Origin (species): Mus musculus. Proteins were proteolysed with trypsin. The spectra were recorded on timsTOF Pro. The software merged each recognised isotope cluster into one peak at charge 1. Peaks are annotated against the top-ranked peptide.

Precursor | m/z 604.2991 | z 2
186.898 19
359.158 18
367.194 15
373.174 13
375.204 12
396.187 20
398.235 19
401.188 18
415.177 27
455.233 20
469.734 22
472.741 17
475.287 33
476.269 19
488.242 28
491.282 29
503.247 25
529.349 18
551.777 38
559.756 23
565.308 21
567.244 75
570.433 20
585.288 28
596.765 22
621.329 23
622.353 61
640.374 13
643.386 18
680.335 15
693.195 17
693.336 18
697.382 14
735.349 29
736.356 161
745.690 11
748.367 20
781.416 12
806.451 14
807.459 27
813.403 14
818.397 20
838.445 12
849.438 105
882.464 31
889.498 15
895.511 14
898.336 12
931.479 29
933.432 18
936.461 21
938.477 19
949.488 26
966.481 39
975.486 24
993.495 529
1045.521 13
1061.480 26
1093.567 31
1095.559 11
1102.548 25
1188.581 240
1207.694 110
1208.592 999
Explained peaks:
mz,ion
993.495,y8
736.356,y5
849.438,y6
488.242,y8-H2O++
1061.480,b9
975.486,y8-H2O
621.329,y4
936.461,y7
359.158,b4
373.174,int. GSLD
Candidate peptides:
1. DVGSLDEK[hydroxyisobutyryl]MK | 70%
2. DVGSLDEKMK[hydroxyisobutyryl] | 20%
Same sequence; the site is what is uncertain.